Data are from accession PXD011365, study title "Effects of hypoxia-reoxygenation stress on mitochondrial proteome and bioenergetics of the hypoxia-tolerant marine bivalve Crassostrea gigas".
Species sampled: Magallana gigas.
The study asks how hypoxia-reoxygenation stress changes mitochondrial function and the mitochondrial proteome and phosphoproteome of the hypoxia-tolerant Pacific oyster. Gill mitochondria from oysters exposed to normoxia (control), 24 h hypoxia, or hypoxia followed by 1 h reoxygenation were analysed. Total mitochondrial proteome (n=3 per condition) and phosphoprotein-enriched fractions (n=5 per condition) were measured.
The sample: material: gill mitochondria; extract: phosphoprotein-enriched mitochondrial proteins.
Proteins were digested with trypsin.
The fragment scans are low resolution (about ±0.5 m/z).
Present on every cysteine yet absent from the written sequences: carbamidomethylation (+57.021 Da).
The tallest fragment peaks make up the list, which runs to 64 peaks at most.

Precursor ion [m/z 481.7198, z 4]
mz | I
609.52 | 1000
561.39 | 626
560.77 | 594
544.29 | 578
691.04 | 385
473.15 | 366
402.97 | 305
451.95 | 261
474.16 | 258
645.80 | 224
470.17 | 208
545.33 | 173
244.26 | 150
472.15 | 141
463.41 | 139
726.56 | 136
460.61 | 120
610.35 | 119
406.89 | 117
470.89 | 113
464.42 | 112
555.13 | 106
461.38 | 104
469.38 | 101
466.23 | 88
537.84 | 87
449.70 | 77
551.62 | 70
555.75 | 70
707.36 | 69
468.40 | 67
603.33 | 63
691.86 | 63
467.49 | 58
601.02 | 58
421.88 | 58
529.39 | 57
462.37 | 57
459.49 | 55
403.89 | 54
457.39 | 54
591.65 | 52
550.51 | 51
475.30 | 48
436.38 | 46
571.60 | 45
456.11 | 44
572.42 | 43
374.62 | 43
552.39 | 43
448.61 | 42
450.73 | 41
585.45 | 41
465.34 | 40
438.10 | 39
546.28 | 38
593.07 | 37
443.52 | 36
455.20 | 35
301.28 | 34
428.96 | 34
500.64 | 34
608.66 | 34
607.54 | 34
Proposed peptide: SKDEQKDSSDPYANDPK (prob. 99%)
Modified residues: none
Molecular formula: C79H122N22O34
Calculated mass: 1922.8494 Da
Error: +0.4 ppm
Share of listed intensity explained: 47%
Backbone bonds with an ion: 6 of 16
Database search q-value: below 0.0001
Neutral mass: 1922.850 Da
Stretches of unproven order: S1-S9, N14-D15, P16-K17
Peak labels: y2 (244.26); y7^2+ (402.97); b11^3+ (406.89); y8^2+ (460.61); y4 (473.15); y5 (544.29); y5 iso1 (545.33); b10^2+ (560.77); b11^2+ (609.52); b12^2+ (691.04); y6 (707.36); b13^2+ (726.56)